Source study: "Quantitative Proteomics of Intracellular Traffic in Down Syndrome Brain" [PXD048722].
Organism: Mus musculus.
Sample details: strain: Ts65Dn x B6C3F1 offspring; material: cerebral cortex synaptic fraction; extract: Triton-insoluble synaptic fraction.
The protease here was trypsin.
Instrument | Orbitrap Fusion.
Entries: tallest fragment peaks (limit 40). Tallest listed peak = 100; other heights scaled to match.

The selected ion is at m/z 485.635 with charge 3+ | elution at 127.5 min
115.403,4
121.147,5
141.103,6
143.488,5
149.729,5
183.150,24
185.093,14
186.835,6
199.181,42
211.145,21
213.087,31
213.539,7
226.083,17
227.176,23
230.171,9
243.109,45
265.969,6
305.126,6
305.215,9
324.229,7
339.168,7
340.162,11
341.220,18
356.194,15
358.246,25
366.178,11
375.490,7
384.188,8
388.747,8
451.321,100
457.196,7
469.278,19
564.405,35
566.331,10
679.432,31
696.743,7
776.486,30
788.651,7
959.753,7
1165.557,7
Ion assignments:
y1 +K[TMTpro] 451.321
y2 +L 564.405
y3 +D 679.432
y4 +P 776.486
y4^2+ 388.747
b2 +LI 227.176
b3 +N 341.220
b4 +Q 469.278
b5 +P 566.331
a2 199.181
internal PL-28 183.150
internal PD-28 185.093
internal PL 211.145
internal PD 213.087
internal NQ 243.109
internal NQP 340.162
internal INQ 356.194
whole tag 305.215
Proposed peptides:
- LINQPLPDLK[TMTpro]	0.99
Mods: a TMTpro tag on K10
Calculated mass: 1453.8829 Da
Explained intensity: 73%
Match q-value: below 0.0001
Protein's organism: Mus musculus
Observed mass: 1453.883 Da
Residues the ladder does not order: none